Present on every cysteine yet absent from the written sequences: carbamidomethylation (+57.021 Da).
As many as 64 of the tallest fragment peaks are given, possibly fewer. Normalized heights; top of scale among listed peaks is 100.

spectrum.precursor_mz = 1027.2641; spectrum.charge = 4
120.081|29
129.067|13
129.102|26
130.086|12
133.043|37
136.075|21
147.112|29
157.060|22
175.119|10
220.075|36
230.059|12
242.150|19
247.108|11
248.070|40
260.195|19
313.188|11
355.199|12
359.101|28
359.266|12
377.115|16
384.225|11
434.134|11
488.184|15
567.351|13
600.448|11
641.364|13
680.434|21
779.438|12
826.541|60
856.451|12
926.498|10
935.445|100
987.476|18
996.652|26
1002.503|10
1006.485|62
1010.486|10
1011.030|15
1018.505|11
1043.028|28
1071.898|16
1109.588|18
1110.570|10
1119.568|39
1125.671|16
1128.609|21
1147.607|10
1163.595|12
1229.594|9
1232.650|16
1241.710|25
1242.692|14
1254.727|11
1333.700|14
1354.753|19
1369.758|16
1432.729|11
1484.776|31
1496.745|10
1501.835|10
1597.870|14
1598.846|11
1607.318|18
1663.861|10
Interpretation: CSEGSFLLTTFPRPVTVEPM[+15.9949]DQLDDEEGLPEKLVIK (0.90)
Monoisotopic mass: 4105.0276 Da; Error: -0.1 ppm; Intensity explained: 50%; Bond coverage: 16 of 35; Protein match: Non-POU domain-containing octamer-binding protein (NONO, Q15233); Species: Homo sapiens; Precursor neutral mass: 4105.027 Da
Interpreted peaks:
120.081,imm F
129.102,y1-H2O
130.086,y1-NH3
133.043,a1
147.112,y1
220.075,a2
230.059,b2-H2O
242.150,internal QL
248.070,b2
260.195,y2
355.199,internal PEK
359.101,b3-H2O
359.266,y3
377.115,b3
434.134,b4
488.184,internal PM[+15.9949]DQ
567.351,internal PEKLV
600.448,y5
680.434,internal PEKLVI
826.541,y7
996.652,y9
1002.503,b18-H2O 2+
1011.030,y18-CH4SO 2+
1043.028,y18 2+
1125.671,y10
1254.727,y11
1369.758,y12
1484.776,y13
1496.745,b13
1597.870,y14

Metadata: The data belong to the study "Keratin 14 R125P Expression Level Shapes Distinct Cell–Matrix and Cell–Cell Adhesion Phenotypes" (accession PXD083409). The origin of the sample is Homo sapiens. Sample conditions: material: integrin adhesion complexes from keratinocytes; time: 72 h culture; extract: DTBP-crosslinked integrin adhesion complex isolation, in-gel trypsin digestion. Enzyme: trypsin. Acquired on Q Exactive HF.